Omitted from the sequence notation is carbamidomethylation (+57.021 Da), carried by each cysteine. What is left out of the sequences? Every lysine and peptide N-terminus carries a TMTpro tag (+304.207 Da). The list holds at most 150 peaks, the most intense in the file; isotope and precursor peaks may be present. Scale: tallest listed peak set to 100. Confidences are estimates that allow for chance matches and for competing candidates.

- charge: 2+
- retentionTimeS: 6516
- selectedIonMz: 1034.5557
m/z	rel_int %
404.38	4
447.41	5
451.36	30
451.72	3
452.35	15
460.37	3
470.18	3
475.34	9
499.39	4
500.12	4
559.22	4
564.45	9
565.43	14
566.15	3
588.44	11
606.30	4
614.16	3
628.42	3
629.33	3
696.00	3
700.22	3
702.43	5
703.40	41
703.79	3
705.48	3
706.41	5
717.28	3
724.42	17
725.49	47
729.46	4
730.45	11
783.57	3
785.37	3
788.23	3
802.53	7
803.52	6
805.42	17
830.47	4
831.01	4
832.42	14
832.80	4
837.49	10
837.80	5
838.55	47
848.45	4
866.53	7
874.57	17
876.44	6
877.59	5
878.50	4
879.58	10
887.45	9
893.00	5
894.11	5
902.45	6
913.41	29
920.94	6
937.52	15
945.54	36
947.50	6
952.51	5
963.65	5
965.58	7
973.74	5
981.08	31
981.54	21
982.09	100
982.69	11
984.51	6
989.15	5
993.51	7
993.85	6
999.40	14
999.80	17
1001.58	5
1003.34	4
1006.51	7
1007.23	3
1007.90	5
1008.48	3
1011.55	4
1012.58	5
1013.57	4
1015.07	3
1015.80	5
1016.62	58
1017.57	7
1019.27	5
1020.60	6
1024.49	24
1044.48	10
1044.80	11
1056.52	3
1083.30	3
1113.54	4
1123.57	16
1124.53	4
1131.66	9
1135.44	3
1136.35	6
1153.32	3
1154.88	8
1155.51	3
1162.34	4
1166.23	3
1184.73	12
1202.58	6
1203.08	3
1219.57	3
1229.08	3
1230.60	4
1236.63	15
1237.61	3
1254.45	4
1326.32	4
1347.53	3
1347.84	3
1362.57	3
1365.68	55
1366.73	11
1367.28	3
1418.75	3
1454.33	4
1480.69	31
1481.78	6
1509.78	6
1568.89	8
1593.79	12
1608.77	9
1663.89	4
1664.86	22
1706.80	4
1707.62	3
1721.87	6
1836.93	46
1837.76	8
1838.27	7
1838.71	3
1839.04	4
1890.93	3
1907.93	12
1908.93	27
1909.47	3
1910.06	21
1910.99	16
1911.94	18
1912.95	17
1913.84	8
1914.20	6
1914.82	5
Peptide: GLLDELVSACFVLDGR
Estimated confidence: 99%
Modifications: only the fixed ones
Elemental formula: C85[13C]7H151N21[15N]2O28S
Precursor error: -1.3 ppm
Intensity explained: 34%
From protein: Salicylate hydroxylase (KY5_7511, A0A291QLF0)
Precursor neutral mass: 2067.097 Da
Peak labels:
559.22,y5
706.41,y6
866.53,y7
937.52,y8
1024.49,y9
1123.57,y10
1236.63,y11
1365.68,y12
1480.69,y13
1593.79,y14
1706.80,y15
475.34,b2
588.44,b3
703.40,b4
832.42,b5
945.54,b6
1044.80,b7
1131.66,b8
1509.78,b11
1608.77,b12
1721.87,b13
1836.93,b14
848.45,y7-H2O
1006.51,y9-H2O
1219.57,y11-NH3
1113.54,b8-H2O
1184.73,b9-H2O
447.41,a2
1016.62,a7
1124.53,y10 M+1
1237.61,y11 M+1
1366.73,y12 M+1
1707.62,y15 M+1
1837.76,b14 M+1

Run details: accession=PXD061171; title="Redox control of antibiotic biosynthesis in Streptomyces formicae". Biological source: Streptomyces formicae. Experimental condition: material: whole-cell biomass; medium: SFM agar; time: 5 days growth. Digested with trypsin. Which instrument and fragmentation? Orbitrap Eclipse and CID. The fragment scans are low resolution (about ±0.5 m/z).